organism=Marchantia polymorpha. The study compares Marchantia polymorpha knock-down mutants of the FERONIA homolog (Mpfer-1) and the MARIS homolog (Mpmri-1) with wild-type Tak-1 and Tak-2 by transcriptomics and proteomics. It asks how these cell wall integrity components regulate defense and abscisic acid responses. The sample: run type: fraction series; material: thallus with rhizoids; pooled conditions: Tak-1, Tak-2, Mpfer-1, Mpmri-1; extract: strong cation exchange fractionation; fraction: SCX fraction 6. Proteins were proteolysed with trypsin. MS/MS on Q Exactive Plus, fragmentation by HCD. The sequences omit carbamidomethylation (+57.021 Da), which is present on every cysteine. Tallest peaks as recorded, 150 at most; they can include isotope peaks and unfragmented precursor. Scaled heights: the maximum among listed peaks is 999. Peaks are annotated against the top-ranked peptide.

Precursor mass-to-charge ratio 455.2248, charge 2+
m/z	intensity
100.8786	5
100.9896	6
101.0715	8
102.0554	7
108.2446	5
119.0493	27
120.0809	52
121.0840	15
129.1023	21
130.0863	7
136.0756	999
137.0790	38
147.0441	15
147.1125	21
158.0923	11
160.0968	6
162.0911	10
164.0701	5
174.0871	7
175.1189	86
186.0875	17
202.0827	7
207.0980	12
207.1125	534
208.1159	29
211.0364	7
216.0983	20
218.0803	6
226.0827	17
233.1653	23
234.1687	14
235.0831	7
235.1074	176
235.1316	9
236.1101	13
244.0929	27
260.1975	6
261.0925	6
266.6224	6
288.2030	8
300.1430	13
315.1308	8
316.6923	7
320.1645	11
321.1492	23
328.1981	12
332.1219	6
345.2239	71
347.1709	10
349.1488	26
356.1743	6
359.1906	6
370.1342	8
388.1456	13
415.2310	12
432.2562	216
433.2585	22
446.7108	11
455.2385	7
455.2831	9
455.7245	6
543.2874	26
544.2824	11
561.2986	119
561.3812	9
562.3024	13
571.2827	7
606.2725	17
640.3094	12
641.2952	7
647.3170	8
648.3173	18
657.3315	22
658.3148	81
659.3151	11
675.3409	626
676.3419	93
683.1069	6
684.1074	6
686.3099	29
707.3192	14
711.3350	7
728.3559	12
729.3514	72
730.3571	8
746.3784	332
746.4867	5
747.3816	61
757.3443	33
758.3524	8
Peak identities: 175.1189: y1 +R; 288.2030: y2 +I; 345.2239: y3 +G; 432.2562: y4 +S; 561.2986: y5 +E; 675.3409: y6 +N; 746.3784: y7 +A; 235.1074: b2 +YA; 349.1488: b3 +N; 158.0923: y1-NH3; 328.1981: y3-NH3; 415.2310: y4-NH3; 543.2874: y5-H2O; 657.3315: y6-H2O; 658.3148: y6-NH3; 729.3514: y7-NH3; 332.1219: b3-NH3; 207.1125: a2; 446.7108: precursor-NH3^2+; 186.0875: int. AN; 216.0983: int. NE-CO; 226.0827: int. NE-H2O; 244.0929: int. NE; 315.1308: int. ANE; 388.1456: int. NESG; 102.0554: immonium E; 136.0756: immonium Y; 137.0790: immonium Y M+1; 208.1159: a2 M+1; 236.1101: b2 M+1; 433.2585: y4 M+1; 562.3024: y5 M+1; 659.3151: y6-NH3 M+1; 676.3419: y6 M+1; 730.3571: y7-NH3 M+1; 747.3816: y7 M+1
Likeliest peptide: YANESGIR (confidence 99%)
PTMs: none; Formula: C38H60N12O14; Precursor mass error: -0.2 ppm; Share of listed intensity explained: 86%; Backbone bonds with an ion: 7 of 7; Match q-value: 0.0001; Measured neutral mass: 908.435 Da